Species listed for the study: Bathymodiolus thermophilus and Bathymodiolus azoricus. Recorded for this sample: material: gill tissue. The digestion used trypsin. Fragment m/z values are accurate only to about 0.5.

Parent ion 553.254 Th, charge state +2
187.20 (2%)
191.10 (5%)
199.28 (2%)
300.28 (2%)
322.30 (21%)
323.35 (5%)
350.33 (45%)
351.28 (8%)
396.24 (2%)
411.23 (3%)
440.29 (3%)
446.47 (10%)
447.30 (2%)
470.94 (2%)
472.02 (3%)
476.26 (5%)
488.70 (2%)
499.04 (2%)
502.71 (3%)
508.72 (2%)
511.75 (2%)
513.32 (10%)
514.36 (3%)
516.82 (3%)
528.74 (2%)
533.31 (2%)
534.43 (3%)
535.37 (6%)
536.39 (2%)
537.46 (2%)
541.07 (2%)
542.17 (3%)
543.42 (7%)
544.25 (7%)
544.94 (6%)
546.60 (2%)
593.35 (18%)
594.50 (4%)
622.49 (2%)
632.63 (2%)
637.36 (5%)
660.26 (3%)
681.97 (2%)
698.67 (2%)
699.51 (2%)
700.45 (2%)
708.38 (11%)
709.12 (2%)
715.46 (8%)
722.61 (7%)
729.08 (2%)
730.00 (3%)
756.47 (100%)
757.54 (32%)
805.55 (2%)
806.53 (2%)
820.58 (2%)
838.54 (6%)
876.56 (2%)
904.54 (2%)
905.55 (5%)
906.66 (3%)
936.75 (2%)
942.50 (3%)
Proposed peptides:
#1 YWYFPSDK | 0.90
Modifications: none | Elemental formula: C56H68N10O14 | Monoisotopic mass: 1104.4916 Da | Cleavages seen: 3 of 7 | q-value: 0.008 | Order not shown by the fragments: Y1-W2, P5-K8
Fragment annotation: y_4 = 446.47, y_5 = 593.35, y_6 = 756.47, b_2 = 350.33, b_3 = 513.32, a_2 = 322.30, b_2 M+1 = 351.28, y_4 M+1 = 447.30, b_3 M+1 = 514.36, y_5 M+1 = 594.50